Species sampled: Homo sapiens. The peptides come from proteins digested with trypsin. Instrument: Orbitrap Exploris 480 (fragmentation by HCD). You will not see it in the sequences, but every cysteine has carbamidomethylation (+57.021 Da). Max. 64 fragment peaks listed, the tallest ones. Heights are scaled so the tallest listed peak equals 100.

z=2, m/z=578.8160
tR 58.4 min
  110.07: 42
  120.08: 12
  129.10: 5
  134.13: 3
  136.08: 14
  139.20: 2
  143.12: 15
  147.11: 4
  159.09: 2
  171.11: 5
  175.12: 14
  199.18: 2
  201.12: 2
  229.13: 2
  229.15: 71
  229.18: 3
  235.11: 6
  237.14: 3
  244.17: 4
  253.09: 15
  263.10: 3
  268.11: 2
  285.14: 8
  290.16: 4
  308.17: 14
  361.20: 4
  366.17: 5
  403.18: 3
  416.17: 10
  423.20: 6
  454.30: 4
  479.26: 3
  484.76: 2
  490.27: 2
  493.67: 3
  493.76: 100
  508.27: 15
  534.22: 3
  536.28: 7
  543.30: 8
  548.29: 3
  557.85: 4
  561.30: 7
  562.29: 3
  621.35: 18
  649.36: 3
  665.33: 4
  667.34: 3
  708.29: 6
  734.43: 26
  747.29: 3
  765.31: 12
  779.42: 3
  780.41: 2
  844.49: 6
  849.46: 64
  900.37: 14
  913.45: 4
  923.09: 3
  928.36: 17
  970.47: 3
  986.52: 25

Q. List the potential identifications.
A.
1. AVHDLIFWR (99%)

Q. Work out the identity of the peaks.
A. 493.76 y7^2+; 849.46 y6; 110.07 H immonium; 734.43 y5; 986.52 y7; 621.35 y4; 143.12 a2; 253.09 internal HD; 508.27 y3; 308.17 b3; 175.12 y1; 120.08 F immonium; 543.30 y8^2+; 536.28 b5; 423.20 b4; 171.11 b2; 366.17 internal HDL; 290.16 b3-H2O; 361.20 y2; 479.26 internal HDLI; 649.36 b6; 237.14 internal VH; 484.76 y7-H2O^2+; 159.09 W immonium